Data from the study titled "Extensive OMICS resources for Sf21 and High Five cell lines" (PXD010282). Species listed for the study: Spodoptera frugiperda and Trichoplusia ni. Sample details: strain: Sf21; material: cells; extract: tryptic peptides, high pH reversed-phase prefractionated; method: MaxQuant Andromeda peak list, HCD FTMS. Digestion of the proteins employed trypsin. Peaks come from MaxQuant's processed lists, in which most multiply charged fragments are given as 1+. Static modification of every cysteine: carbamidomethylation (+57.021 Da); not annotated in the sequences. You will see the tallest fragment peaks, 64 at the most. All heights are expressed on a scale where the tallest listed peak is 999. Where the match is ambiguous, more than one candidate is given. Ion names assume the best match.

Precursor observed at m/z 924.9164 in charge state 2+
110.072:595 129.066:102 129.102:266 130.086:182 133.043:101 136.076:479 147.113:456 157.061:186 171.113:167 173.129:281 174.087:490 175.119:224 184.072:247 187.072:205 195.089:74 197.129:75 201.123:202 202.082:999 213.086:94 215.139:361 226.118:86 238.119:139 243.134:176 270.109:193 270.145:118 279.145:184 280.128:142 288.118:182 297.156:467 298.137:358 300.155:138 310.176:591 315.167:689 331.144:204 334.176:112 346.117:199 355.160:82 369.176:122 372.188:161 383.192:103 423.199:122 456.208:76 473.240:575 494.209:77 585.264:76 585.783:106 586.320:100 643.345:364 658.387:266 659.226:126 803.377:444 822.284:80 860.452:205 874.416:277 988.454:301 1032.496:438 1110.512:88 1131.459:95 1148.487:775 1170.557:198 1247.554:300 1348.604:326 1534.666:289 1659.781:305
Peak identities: {"y1-H2O": 129.102, "y1-NH3": 130.086, "C(cam) immonium": 133.043, "Y immonium": 136.076, "y1": 147.113, "internal-LG": 171.113, "internal-SL-CO": 173.129, "a2": 174.087, "b2-H2O": 184.072, "internal-GE": 187.072, "internal-SL": 201.123, "b2": 202.082, "internal-GET-H2O": 270.109, "internal-GET": 288.118, "b3-H2O": 297.156, "b3-NH3": 298.137, "internal-LGE": 300.155, "y2": 310.176, "b3": 315.167, "internal-CGL": 331.144, "internal-GLY": 334.176, "internal-CNA": 346.117, "b4-NH3": 355.160, "b4": 372.188, "y3-NH3": 456.208, "y3": 473.240, "internal-CGLY": 494.209, "y4": 586.320, "y5": 643.345, "y6": 803.377, "y7": 874.416, "y8": 988.454, "y9-NH3": 1131.459, "y9": 1148.487, "y10": 1247.554, "y11": 1348.604, "y13": 1534.666}
Peptide matches:
* NSLGETVCNACGLYYK [99%]
PTMs: only the fixed ones; Elemental formula: C78H121N21O27S2; Theoretical neutral mass: 1847.8182 Da; Precursor error: +0.0 ppm; Precursor neutral mass: 1847.818 Da; Order taken from the database: N1-S2